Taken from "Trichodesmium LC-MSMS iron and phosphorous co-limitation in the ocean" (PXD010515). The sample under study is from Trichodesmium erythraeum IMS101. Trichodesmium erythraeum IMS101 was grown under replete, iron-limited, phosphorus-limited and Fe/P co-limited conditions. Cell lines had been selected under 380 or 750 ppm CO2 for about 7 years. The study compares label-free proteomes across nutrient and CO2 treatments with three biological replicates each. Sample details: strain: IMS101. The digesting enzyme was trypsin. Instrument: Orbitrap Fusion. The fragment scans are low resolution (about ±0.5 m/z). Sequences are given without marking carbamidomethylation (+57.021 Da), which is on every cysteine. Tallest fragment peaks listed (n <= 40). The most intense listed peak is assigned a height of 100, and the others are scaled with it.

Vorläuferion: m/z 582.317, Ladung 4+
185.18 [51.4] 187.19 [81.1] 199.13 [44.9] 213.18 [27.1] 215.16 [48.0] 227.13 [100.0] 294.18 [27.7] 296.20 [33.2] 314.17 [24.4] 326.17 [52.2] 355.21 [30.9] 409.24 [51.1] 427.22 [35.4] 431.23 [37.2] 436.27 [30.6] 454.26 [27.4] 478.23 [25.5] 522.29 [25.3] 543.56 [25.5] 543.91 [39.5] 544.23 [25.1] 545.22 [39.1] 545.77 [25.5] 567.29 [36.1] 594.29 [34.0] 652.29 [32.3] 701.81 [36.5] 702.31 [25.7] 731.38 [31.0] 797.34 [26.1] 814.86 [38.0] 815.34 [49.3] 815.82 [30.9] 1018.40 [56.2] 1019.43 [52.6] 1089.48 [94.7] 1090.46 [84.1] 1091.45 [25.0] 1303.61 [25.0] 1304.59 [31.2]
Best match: VITIASIPEVTIASAEHYHFK [almost certain, 99%]
Formula: C108H168N26O31
Monoisotopic mass: 2325.2369 Da
Matched intensity: 47%
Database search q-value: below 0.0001
Protein's organism: Trichodesmium erythraeum
Order taken from the database: V1-I2, A5-I7, P8-E9, T11-I12, S14-E16, F20-K21
Peak identities:
294.18	y2+
431.23	y3+
594.29	y4+
731.38	y5+
1018.40	y8+
1089.48	y9+
545.22	y9++
1303.61	y11+
652.29	y11++
701.81	y12++
815.34	y14++
543.91	y14+++
213.18	b2+
314.17	b3+
427.22	b4+
296.20	b3-H2O+
409.24	b4-H2O+
567.29	b6-H2O+
185.18	a2+